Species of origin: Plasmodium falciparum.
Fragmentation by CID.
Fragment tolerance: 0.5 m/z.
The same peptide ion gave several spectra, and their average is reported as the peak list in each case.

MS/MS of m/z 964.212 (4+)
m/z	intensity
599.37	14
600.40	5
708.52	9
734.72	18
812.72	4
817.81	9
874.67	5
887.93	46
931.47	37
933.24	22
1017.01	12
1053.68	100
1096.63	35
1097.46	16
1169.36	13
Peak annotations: {"b5": 599.37, "b5 isotope": 600.40, "y5": 708.52, "y12^2+": 734.72, "y20^3+": 812.72, "y21-H3PO4^3+": 817.81, "y22^3+": 887.93, "y16-H3PO4^2+": 933.24, "b28-H3PO4^3+": 1017.01, "b10 or y18^2+": 1096.63, "y20-H3PO4^2+": 1169.36}
ID: LLDKEPDDGLPLIKDNDNVS[+79.9663]DHEHAGIDKEYLR 85%
Modified residues: phosphorylation on S20
Calculated mass: 3852.8207 Da
Cleavages seen: 5 of 32
Residues whose order the peaks leave open: L1-E5, P6-P11, K14-D21, H22-D28, K29-R33